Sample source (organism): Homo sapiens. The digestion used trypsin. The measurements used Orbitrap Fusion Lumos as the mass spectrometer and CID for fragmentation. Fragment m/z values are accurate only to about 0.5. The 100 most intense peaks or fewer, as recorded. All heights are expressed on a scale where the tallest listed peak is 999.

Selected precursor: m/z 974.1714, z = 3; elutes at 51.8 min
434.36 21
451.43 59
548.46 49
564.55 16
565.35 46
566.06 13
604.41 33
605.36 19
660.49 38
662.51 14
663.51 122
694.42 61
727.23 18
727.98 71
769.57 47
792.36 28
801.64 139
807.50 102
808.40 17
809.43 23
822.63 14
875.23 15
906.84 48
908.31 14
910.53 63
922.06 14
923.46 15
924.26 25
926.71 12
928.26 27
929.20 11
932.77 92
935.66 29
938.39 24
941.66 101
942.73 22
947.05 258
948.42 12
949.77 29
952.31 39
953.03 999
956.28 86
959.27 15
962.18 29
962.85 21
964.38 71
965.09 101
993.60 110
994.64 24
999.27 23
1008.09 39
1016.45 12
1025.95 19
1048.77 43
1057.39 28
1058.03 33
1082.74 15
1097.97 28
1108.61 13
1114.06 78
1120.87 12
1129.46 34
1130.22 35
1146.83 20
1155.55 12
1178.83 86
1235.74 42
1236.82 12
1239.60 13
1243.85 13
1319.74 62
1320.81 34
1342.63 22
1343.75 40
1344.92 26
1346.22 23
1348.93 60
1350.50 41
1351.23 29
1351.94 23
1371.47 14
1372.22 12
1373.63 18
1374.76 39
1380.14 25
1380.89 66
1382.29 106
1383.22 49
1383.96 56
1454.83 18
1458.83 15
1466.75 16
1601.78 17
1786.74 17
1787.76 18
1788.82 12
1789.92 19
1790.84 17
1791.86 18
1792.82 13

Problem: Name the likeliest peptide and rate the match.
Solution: (+304.21)-ENDK(+304.21)TEEM(+15.99)PNDSVLENK(+304.21) 99%

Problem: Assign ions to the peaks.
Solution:
ion	m/z
y1	451.43
y2	565.35
y3	694.42
y4	807.50
y6	993.60
y9	1319.74
y9^2	660.49
b7^2	727.98
b8^2	801.64
b12^2	1008.09
b14^2	1114.06
b3 or b6^2	663.51
y4 13C	808.40
y6 13C	994.64
y9 13C	1320.81

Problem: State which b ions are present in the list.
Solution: b7, b8, b12 and b14.

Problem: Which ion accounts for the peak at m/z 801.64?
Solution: m/z 801.64 = b8^2; the first 8 residues (ENDKTEEM), charge 2+.

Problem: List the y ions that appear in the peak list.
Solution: y1, y2, y3, y4, y6 and y9.

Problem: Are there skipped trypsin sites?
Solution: Uncut after K4; total 1.